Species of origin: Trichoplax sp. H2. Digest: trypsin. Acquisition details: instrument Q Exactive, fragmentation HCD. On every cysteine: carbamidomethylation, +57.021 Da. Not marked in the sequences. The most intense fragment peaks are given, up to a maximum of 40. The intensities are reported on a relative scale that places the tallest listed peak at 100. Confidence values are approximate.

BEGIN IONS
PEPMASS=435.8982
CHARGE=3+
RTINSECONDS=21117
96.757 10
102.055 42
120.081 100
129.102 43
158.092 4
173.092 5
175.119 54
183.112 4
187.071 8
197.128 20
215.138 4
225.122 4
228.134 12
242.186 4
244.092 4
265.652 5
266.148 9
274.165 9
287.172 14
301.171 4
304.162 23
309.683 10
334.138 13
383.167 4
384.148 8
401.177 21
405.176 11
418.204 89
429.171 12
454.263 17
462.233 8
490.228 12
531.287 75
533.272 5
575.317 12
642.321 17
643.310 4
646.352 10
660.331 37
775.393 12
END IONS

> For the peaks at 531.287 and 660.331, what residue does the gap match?
They sit 129.044 apart, and that matches glutamate (E) (residue mass 129.043).

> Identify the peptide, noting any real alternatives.
  IKADFAELNER - firm

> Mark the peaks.
120.081 Imm-F | 418.204 y3 | 531.287 y4 | 175.119 y1 | 102.055 Imm-E | 660.331 y5 | 304.162 y2 | 401.177 y3-NH3 | 642.321 y5-H2O | 334.138 int(ADF) | 575.317 b5 | 228.134 int(LN) | 775.393 b7 | 405.176 int(ADFA) | 646.352 b6 | 266.148 y4^2 | 187.071 int(AD) | 462.233 int(KADF) | 158.092 y1-NH3 | 242.186 b2 | 244.092 int(NE)

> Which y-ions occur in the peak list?
y1, y2, y3, y4 and y5.